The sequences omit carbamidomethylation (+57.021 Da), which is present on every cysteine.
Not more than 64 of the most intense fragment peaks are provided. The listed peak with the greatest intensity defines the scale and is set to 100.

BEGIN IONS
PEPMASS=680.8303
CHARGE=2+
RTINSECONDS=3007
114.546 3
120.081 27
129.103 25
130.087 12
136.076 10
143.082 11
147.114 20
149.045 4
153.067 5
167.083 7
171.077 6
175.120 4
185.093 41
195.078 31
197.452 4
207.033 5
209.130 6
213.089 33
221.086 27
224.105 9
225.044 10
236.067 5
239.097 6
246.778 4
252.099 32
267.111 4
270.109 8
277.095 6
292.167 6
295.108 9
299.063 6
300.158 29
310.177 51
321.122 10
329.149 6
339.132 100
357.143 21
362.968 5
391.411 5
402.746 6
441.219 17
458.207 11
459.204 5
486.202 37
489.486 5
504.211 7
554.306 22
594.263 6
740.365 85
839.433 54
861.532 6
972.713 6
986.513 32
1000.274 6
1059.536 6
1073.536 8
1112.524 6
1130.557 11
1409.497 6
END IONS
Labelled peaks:
120.081: F immonium
129.103: y1-H2O
130.087: y1-NH3
136.076: Y immonium
147.114: y1
213.089: b2-H2O
270.109: b3-H2O
292.167: y2-H2O
300.158: int. GEL
310.177: y2
357.143: b4-H2O
441.219: y3
504.211: b5-H2O
554.306: y4
740.365: y6
839.433: y7
986.513: y8
1073.536: y9
1130.557: y10
Assignment: [+42.0106]-STGSFVGELMYK
Confidence: almost certain
Modifications: acetylation on the N-terminus
Formula: C61H93N13O20S
Calculated monoisotopic mass: 1359.6381 Da
Precursor mass error: +5.9 ppm
Explained intensity: 50%
Bond coverage: 9 of 11
Protein match: Electrogenic aspartate/glutamate antiporter SLC25A13, mitochondrial (SLC25A13, Q9UJS0)
Stretches of unproven order: S1-T2, G7-E8

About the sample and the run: The biological material was derived from Homo sapiens. Peptides were produced with trypsin as the protease. Ion dissociation was performed by HCD.